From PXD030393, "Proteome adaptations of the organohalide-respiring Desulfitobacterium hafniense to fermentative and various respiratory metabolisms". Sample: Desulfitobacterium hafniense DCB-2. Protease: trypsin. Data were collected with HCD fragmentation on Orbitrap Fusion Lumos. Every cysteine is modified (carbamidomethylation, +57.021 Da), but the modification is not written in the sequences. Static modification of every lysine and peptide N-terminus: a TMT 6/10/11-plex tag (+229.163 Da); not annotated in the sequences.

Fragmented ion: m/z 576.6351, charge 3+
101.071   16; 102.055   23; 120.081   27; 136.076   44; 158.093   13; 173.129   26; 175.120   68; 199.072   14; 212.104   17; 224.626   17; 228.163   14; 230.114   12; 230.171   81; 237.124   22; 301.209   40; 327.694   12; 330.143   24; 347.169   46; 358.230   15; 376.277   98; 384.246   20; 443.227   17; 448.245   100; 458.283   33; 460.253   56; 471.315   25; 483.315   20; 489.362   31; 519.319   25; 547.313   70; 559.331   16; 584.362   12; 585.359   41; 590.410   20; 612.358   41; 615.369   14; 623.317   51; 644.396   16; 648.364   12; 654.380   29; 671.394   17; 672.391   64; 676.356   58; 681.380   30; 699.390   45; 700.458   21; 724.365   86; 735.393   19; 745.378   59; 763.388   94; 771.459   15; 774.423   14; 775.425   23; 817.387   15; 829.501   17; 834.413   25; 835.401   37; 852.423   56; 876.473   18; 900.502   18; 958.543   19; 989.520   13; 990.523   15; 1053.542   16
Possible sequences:
- AM(ox)VESIQTYLGDR	99%
Modified residues: oxidation on M2
Elemental formula: C71[13C]4H123N18[15N]O25S
Calculated mass: 1726.8763 Da
Error: +4.2 ppm
Share of listed intensity explained: 63%
Taxon: Desulfitobacterium hafniense
Stretches of unproven order: G11-D12
Peak assignments:
175.120	y1+
347.169	y3+
460.253	y4+
623.317	y5+
724.365	y6+
852.423	y7+
301.209	b1+
448.245	b2+
547.313	b3+
676.356	b4+
763.388	b5+
876.473	b6+
158.093	y1-NH3+
330.143	y3-NH3+
443.227	y4-NH3+
834.413	y7-H2O+
835.401	y7-NH3+
384.246	b2-CH4SO+
483.315	b3-CH4SO+
612.358	b4-CH4SO+
699.390	b5-CH4SO+
745.378	b5-H2O+
519.319	a3+
648.364	a4+
735.393	a5+
212.104	internal-QT-H2O
230.114	internal-QT
101.071	imm. Q
102.055	imm. E
136.076	imm. Y
230.171	cleaved tag